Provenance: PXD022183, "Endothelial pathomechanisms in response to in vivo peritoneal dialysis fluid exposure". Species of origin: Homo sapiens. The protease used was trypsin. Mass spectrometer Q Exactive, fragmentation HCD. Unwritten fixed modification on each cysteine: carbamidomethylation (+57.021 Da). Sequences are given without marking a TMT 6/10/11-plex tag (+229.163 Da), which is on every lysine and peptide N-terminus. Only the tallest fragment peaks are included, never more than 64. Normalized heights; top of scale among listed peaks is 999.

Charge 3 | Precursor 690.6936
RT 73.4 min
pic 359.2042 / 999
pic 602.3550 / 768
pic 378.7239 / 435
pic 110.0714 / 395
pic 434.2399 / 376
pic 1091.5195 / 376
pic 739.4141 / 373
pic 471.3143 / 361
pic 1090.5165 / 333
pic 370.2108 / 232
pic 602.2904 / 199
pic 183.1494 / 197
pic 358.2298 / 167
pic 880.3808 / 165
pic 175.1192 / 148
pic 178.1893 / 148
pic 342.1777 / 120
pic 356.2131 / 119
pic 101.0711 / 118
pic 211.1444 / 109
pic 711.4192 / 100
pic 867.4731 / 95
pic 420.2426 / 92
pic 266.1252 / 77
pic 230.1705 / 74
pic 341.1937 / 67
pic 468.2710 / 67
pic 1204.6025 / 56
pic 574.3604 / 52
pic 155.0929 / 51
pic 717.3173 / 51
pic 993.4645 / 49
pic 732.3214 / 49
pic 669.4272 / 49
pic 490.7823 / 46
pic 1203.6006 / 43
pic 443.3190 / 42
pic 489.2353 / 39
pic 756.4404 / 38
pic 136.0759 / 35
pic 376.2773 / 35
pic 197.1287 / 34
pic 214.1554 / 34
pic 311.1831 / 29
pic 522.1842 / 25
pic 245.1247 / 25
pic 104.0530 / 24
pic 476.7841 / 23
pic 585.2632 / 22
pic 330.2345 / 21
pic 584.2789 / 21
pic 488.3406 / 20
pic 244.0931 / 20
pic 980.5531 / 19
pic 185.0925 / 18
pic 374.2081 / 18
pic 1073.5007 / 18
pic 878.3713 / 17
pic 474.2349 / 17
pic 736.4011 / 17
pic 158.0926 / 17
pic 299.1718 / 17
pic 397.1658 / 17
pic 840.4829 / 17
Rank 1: QLMHQLPIYDQDPSR, 0.99
PTMs: only the fixed ones | Calculated mass: 2069.0567 Da | Backbone bonds with an ion: 13 of 14 | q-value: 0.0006 | Taxon: Homo sapiens
Interpreted peaks:
359.2042 → y3
602.3550 → b3
110.0714 → Imm-H
434.2399 → b5^2
1091.5195 → y9 isotope
739.4141 → b4
471.3143 → b2
1090.5165 → y9
370.2108 → b4^2
602.2904 → y5
183.1494 → internal-LP-28
358.2298 → b1
880.3808 → y7
175.1192 → y1
342.1777 → y3-17
101.0711 → Imm-Q
211.1444 → internal-LP
711.4192 → a4
867.4731 → b5
266.1252 → internal-HQ
230.1705 → intact tag
341.1937 → y3-18
1204.6025 → y10 isotope
574.3604 → a3
717.3173 → y6
993.4645 → y8
732.3214 → internal-PIYDQD
490.7823 → b6^2
1203.6006 → y10
443.3190 → a2
489.2353 → internal-PIYD
136.0759 → Imm-Y
522.1842 → internal-YDQD
245.1247 → y2-17
104.0530 → Imm-M
585.2632 → y5-17
330.2345 → a1
584.2789 → y5-18
244.0931 → internal-DQ
980.5531 → b6
185.0925 → internal-PS
374.2081 → internal-PIY
1073.5007 → y9-17
474.2349 → y4
158.0926 → y1-17
397.1658 → internal-MHQ